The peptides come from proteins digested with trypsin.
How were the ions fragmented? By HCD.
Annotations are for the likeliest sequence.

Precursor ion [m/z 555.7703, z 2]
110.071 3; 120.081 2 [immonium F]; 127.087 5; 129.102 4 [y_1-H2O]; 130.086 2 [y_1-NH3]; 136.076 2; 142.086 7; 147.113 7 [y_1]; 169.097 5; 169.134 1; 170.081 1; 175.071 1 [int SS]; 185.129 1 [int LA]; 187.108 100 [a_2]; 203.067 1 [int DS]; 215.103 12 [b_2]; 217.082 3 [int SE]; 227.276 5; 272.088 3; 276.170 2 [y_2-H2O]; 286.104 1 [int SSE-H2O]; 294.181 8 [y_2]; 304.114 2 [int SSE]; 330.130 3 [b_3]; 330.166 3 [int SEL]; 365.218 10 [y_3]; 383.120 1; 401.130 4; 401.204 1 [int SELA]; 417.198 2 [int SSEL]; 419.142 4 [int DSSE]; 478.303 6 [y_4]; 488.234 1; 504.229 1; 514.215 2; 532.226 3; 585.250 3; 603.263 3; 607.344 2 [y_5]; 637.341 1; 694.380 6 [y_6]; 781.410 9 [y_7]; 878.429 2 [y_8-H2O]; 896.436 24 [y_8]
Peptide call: DVDSSELAFK 99%
Calculated mass: 1109.5241 Da; Bonds covered: 8 of 9; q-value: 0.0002; Neutral mass: 1109.526 Da; Residues the ladder does not order: D1-V2